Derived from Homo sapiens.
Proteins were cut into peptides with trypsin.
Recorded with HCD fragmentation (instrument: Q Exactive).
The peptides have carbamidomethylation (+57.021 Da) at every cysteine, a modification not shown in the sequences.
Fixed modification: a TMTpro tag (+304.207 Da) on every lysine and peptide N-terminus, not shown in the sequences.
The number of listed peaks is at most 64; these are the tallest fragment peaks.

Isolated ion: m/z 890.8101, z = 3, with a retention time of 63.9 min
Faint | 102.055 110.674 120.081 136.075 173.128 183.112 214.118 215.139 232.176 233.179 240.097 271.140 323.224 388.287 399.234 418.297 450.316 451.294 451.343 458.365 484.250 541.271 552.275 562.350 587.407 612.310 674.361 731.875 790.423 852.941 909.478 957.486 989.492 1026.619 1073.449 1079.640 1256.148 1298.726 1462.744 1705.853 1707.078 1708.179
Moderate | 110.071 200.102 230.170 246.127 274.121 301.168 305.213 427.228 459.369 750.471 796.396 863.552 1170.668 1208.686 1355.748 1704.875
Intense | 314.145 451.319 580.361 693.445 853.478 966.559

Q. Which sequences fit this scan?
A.
1. LNRSNSELEDEILCLEK (near certain)

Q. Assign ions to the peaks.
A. y(1)+ = 451.32, y(2)+ = 580.36, y(3)+ = 693.45, y(4)+ = 853.48, y(5)+ = 966.56, y(6)+ = 1079.64, y(7)+ = 1208.69, b(1)+ = 418.30, b(9)++ = 674.36, b(10)+ = 1462.74, b(10)++ = 731.88, b(11)++ = 796.40, b(12)+ = 1704.88, b(12)++ = 852.94, b(13)++ = 909.48, b(14)++ = 989.49, y(2)-H2O+ = 562.35, internal-LC-CO = 246.13, internal-LC = 274.12, imm E = 102.06, cleaved tag = 305.21

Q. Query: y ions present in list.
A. y1, y2, y3, y4, y5, y6 and y7.

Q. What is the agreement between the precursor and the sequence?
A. The m/z calculates to 890.8137, so the error is -4.0 ppm.

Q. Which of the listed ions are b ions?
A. b1, b9, b10, b11, b12, b13 and b14.

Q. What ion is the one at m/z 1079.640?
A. The m/z 1079.640 peak is y(6)+, meaning the last 6 residues (ILCLEK), charge 1+.